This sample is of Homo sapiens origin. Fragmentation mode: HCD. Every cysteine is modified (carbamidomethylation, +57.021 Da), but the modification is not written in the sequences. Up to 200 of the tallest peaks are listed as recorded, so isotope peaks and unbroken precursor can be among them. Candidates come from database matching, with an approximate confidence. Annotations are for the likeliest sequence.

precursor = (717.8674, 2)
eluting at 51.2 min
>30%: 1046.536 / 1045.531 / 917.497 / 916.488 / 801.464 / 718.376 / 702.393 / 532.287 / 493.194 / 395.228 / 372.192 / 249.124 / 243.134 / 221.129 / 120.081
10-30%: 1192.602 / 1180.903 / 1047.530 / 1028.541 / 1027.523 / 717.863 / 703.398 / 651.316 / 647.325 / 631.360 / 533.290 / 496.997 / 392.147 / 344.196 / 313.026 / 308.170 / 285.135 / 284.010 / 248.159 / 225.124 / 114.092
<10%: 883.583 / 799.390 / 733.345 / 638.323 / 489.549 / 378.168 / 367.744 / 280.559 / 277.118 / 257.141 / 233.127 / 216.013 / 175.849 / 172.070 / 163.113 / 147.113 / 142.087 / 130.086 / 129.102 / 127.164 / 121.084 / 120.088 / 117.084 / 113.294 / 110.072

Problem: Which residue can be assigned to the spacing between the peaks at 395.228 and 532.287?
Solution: Gap 137.059: histidine (H), residue mass 137.059.

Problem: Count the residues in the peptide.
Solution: 12 residues long.

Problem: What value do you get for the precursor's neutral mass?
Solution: 1433.720 Da [(m/z − 1.00728) × 2].

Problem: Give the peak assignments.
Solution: y1 +K = 147.113 | y2 +T = 248.159 | y3 +F = 395.228 | y4 +H = 532.287 | y5 +V = 631.360 | y6 +A = 702.393 | y7 +V = 801.464 | y8 +D = 916.488 | y9 +E = 1045.531 | y10 +F = 1192.602 | y11(2+) +T = 647.325 | b1 +[+42.0106]-V = 142.087 | b2 +T = 243.134 | b6 = 733.345 | y1-H2O = 129.102 | y1-NH3 = 130.086 | y9-H2O = 1027.523 | y11-H2O(2+) = 638.323 | b2-H2O = 225.124 | b3-H2O = 372.192 | a1 = 114.092 | precursor(2+) = 717.863 | int. TF-CO = 221.129 | int. TF = 249.124 | int. HF-CO = 257.141 | int. FE = 277.118 | int. HF = 285.135 | int. AVH = 308.170 | int. TFE = 378.168 | int. FED = 392.147 | int. TFED = 493.194 | imm. H = 110.072 | imm. F = 120.081 | imm. F M+1 = 121.084 | y4 M+1 = 533.290 | y6 M+1 = 703.398 | y8 M+1 = 917.497 | y9 M+1 = 1046.536 | y9 M+2 = 1047.530

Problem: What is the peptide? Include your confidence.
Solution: [+42.0106]-VTFEDVAVHFTK
Conf.: 99%

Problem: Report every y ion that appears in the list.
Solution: y1, y2, y3, y4, y5, y6, y7, y8, y9, y10 and y11.

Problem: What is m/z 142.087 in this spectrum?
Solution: The ion observed at m/z 142.087 is b1. It represents the first residue (V), charge 1+.